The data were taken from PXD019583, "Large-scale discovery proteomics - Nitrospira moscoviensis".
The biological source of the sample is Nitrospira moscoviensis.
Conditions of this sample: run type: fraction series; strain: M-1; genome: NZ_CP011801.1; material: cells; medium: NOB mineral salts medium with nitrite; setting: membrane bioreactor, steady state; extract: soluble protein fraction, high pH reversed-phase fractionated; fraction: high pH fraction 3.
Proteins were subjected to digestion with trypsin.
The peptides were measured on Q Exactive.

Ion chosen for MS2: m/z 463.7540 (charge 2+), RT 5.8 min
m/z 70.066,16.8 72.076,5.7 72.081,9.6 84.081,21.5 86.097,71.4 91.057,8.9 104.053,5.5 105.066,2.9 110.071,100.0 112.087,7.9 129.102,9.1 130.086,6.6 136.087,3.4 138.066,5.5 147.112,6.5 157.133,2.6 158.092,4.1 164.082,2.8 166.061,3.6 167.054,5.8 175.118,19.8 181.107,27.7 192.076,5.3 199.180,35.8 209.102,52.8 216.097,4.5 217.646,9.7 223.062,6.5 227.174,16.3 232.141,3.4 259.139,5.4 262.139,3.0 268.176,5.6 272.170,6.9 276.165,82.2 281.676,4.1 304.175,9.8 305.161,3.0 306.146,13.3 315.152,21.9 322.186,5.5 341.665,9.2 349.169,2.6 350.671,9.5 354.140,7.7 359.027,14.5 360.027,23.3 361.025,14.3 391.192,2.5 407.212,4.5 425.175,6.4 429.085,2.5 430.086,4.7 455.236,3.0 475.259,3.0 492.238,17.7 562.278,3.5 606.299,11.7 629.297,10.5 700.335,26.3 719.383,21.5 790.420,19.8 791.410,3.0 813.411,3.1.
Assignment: LLAHTDTR (99%)
Chemical formula: C39H67N13O13
Mass error: -5.0 ppm
Backbone bonds with an ion: 7 of 7
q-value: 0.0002
Protein's organism: Nitrospira moscoviensis
Stretches of unproven order: none
Matched peaks: 175.118 y1 +R, 276.165 y2 +T, 391.192 y3 +D, 492.238 y4 +T, 629.297 y5 +H, 315.152 y5^2+, 700.335 y6 +A, 350.671 y6^2+, 813.411 y7 +L, 407.212 y7^2+, 227.174 b2 +LL, 158.092 y1-17, 259.139 y2-17, 306.146 y5-18^2+, 341.665 y6-18^2+, 199.180 a2, 455.236 precursor-17^2+, 181.107 internal AH-28, 209.102 internal AH, 322.186 internal LAH, 354.140 internal HTD, 425.175 internal AHTD, 86.097 L/I immonium, 110.071 H immonium, 112.087 R-17 immonium